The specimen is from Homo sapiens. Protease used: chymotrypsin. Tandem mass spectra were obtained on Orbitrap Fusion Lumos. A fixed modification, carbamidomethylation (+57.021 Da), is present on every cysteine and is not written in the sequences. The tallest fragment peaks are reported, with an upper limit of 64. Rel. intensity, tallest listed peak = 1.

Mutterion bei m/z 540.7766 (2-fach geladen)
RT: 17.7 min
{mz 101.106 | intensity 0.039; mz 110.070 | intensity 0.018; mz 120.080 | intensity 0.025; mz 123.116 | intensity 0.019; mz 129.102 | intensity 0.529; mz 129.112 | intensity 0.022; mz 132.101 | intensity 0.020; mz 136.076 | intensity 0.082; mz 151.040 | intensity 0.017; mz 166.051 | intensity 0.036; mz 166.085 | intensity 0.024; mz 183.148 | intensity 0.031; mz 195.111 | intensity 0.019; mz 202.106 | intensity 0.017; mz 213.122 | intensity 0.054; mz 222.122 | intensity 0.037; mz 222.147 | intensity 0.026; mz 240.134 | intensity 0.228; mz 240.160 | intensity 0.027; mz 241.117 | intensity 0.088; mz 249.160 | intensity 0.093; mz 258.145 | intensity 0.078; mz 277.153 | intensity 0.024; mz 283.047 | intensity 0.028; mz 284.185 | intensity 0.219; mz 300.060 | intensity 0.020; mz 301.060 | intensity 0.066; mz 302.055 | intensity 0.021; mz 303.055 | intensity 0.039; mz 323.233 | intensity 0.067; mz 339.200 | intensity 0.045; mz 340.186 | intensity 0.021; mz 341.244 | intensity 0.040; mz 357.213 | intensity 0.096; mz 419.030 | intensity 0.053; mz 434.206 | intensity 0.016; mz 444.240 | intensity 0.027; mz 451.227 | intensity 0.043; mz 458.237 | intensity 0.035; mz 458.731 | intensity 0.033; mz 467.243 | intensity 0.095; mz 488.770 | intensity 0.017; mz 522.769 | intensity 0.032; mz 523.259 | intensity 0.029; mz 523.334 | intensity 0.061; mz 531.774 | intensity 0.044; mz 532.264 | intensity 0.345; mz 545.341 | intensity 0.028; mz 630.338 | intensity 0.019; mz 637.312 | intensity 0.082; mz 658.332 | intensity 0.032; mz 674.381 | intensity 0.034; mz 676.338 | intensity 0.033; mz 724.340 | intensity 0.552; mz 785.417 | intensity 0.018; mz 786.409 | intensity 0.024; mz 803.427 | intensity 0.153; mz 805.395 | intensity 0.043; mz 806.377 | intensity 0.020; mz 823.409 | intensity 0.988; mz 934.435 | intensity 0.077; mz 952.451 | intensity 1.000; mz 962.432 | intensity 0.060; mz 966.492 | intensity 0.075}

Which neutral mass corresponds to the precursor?
1079.539 Da, which is the difference m/z − 1.00728 multiplied by 2.

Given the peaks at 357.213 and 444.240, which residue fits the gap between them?
Delta = 87.027; match: serine (S) (residue mass 87.032).

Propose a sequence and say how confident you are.
1. KEVSWREF 0.99

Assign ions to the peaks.
mz,ion
166.085,y1
451.227,y3
637.312,y4
724.340,y5
823.409,y6
952.451,y7
258.145,b2
357.213,b3
444.240,b4
458.237,b7^2
434.206,y3-NH3
805.395,y6-H2O
806.377,y6-NH3
934.435,y7-H2O
240.134,b2-H2O
241.117,b2-NH3
339.200,b3-H2O
340.186,b3-NH3
101.106,a1
531.774,p-H2O^2
532.264,p-NH3^2
120.080,imm(F)
129.112,imm(R)

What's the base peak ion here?
The annotation at m/z 952.451 is y7, which stands for the last 7 residues (EVSWREF), charge 1+.

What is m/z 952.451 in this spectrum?
Peak at m/z 952.451, assigned y7: the last 7 residues (EVSWREF), charge 1+.

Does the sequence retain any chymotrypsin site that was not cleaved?
1: after W5.